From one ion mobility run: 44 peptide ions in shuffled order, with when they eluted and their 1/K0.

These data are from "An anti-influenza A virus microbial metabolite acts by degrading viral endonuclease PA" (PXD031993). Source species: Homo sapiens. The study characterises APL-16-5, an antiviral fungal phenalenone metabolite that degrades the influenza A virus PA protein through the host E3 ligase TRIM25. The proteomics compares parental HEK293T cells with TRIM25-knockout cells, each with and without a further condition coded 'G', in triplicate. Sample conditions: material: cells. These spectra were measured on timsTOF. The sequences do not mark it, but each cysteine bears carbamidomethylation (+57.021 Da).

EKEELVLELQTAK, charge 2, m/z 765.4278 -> 1/K0 1.034, RT 43.0 min
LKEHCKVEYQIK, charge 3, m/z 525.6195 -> 1/K0 0.822, RT 9.1 min
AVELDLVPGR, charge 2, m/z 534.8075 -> 1/K0 0.873, RT 50.2 min
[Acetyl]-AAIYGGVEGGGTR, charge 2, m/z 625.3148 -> 1/K0 0.968, RT 42.8 min
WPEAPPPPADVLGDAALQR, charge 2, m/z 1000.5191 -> 1/K0 1.189, RT 70.6 min
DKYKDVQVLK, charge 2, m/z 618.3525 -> 1/K0 0.940, RT 15.1 min
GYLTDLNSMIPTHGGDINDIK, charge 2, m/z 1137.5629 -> 1/K0 1.324, RT 67.2 min
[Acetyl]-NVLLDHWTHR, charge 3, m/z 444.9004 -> 1/K0 0.775, RT 18.4 min
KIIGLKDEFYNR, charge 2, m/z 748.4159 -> 1/K0 1.033, RT 32.0 min
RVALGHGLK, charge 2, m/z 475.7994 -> 1/K0 0.843, RT 8.7 min
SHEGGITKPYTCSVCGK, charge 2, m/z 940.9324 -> 1/K0 1.132, RT 13.0 min
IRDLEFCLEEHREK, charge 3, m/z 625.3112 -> 1/K0 0.895, RT 29.9 min
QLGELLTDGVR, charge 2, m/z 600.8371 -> 1/K0 0.957, RT 49.3 min
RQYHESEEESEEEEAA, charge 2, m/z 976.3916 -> 1/K0 1.087, RT 7.9 min
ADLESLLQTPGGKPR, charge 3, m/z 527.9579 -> 1/K0 0.834, RT 49.7 min
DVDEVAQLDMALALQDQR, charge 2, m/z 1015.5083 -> 1/K0 1.181, RT 77.9 min
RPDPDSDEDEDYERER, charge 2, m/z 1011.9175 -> 1/K0 1.094, RT 8.8 min
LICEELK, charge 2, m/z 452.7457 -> 1/K0 0.829, RT 27.1 min
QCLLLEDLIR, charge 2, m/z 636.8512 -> 1/K0 0.954, RT 77.7 min
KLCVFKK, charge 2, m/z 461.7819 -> 1/K0 0.817, RT 9.4 min
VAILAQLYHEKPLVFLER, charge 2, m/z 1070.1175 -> 1/K0 1.336, RT 75.5 min
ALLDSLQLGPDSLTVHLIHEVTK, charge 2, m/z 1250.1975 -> 1/K0 1.342, RT 82.2 min
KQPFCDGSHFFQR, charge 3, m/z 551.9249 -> 1/K0 0.867, RT 30.1 min
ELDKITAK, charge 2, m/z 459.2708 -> 1/K0 0.821, RT 10.4 min
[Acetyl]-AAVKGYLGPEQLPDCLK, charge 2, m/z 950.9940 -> 1/K0 1.144, RT 59.5 min
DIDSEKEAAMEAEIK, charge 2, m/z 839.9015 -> 1/K0 1.078, RT 34.5 min
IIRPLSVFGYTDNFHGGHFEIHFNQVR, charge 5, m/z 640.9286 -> 1/K0 0.950, RT 67.5 min
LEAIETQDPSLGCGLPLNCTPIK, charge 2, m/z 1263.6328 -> 1/K0 1.311, RT 68.8 min
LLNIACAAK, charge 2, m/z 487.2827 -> 1/K0 0.847, RT 34.2 min
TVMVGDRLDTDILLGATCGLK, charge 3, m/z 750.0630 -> 1/K0 1.024, RT 73.1 min
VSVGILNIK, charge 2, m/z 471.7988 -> 1/K0 0.825, RT 54.6 min
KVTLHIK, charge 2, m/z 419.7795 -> 1/K0 0.805, RT 9.5 min
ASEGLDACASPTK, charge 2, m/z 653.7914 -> 1/K0 0.947, RT 14.3 min
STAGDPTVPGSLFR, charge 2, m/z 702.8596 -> 1/K0 0.990, RT 49.7 min
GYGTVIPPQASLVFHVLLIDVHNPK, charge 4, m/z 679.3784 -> 1/K0 0.947, RT 86.8 min
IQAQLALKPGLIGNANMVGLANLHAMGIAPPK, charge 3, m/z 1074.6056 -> 1/K0 1.295, RT 78.2 min
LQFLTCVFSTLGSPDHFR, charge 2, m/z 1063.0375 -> 1/K0 1.294, RT 82.9 min
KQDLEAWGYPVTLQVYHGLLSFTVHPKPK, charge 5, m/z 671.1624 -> 1/K0 0.947, RT 79.7 min
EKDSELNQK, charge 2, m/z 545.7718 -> 1/K0 0.851, RT 6.6 min
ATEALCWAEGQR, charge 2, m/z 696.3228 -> 1/K0 0.979, RT 38.4 min
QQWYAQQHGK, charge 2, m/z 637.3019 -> 1/K0 0.937, RT 10.5 min
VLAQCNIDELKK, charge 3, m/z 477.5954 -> 1/K0 0.775, RT 25.4 min
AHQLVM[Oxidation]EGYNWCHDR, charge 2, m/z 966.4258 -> 1/K0 1.170, RT 24.9 min
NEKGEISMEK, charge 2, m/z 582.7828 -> 1/K0 0.915, RT 8.6 min